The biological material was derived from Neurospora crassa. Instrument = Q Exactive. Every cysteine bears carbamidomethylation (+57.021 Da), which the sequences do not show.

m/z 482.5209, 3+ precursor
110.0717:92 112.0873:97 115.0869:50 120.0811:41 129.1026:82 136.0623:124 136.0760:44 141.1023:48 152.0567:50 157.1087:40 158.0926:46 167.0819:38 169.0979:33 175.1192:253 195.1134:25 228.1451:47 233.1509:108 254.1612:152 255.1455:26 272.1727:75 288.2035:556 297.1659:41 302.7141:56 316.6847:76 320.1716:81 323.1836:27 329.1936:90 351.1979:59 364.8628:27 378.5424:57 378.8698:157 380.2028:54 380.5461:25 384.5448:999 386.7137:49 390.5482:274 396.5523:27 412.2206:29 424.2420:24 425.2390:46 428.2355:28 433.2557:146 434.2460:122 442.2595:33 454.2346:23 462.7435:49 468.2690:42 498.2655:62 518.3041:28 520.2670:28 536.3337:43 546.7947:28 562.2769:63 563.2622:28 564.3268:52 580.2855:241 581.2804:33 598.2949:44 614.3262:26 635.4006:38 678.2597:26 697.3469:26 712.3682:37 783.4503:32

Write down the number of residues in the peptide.
The peptide is 11 residues long.

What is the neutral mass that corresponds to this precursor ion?
That works out to 1444.541 Da: (m/z − 1.00728) × 3.

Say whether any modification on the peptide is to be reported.
Yes. On the peptide: phosphorylation on S3, phosphorylation on T4 and phosphorylation on S6.

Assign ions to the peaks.
175.1192  y1+
272.1727  y2+
329.1936  y3+
316.6847  y5++
228.1451  b2+
157.1087  y1-H2O+
158.0926  y1-NH3+
254.1612  y2-H2O+
255.1455  y2-NH3+
468.2690  y4-NH3+
351.1979  y6-H3PO4++
386.7137  y7-H3PO4++
297.1659  b3-H3PO4+
112.0873  imm. R-NH3
120.0811  imm. F

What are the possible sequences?
RAS[+79.9663]T[+79.9663]AS[+79.9663]FRGPR 0.99

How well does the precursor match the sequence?
The calculated m/z equals 482.5211; accordingly, the error equals -0.4 ppm.

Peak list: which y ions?
y1, y2, y3 and y5.

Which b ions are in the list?
b2.

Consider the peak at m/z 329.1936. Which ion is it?
m/z 329.1936 is labelled y3+, which refers to the last 3 residues (GPR), charge 1+.